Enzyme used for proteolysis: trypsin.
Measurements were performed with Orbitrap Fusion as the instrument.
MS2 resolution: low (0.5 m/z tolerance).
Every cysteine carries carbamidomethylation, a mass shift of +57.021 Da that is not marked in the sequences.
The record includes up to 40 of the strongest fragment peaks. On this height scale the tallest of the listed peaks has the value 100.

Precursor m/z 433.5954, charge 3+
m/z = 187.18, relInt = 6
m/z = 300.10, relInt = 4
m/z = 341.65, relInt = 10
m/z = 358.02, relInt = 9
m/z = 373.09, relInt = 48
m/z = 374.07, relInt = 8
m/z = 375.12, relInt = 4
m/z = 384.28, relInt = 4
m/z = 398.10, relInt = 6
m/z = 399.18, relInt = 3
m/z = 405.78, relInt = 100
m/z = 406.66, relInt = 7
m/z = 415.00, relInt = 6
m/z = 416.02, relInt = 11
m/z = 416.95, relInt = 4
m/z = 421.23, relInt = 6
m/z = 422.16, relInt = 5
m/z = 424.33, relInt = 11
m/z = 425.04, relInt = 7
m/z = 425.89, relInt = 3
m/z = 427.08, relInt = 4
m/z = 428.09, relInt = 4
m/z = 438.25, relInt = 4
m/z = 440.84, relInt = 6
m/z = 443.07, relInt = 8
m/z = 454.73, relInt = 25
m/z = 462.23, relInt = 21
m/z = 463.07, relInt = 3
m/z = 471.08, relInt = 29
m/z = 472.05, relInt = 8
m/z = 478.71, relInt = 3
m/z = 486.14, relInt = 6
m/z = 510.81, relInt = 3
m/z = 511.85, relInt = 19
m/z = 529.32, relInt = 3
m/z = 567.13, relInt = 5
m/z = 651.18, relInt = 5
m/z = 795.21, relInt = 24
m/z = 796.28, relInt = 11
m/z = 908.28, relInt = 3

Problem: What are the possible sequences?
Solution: EFVIKPVIPEK (99%)

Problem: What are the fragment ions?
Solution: 373.09 [y3], 187.18 [y3++], 486.14 [y4], 405.78 [y7++], 462.23 [y8++], 511.85 [y9++], 358.02 [b6++], 454.73 [b8-H2O++], 341.65 [y6++ or y9+++], 374.07 [y3 iso1]

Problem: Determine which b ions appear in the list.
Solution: b6.

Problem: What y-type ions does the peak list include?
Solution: y3, y4, y7, y8 and y9.